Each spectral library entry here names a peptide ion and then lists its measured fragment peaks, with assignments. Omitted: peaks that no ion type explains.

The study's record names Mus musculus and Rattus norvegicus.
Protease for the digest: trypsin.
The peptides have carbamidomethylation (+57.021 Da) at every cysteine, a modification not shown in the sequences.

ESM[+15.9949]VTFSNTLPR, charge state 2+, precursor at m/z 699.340
  120.08 = 8 imm(F)
  175.12 = 9 y(1)
  255.15 = 8 y(2)-NH3
  272.17 = 33 y(2)
  346.11 = 46 b(3)-H2O
  364.12 = 16 b(3)
  385.25 = 6 y(3)
  546.23 = 10 b(5)-H2O
  600.35 = 7 y(5)
  687.38 = 47 y(6)
  834.44 = 48 y(7)
  935.49 = 100 y(8)
  1034.56 = 32 y(9)
How sure: 0.99

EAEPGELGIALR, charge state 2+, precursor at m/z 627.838
  102.06 = 24 a(1)
  155.08 = 26 internal PG
  173.09 = 19 a(2)
  175.12 = 13 y(1)
  183.08 = 21 b(2)-H2O
  187.07 = 10 internal GE
  201.09 = 24 b(2)
  227.10 = 5 internal EP
  284.12 = 28 internal EPG
  359.24 = 10 y(3)
  397.21 = 11 internal PGEL
  454.27 = 5 y(9)-H2O++
  463.28 = 54 y(9)++
  472.32 = 6 y(4)
  529.35 = 47 y(5)
  642.43 = 28 y(6)
  771.47 = 14 y(7)
  828.49 = 33 y(8)
  925.54 = 100 y(9)
How sure: 0.99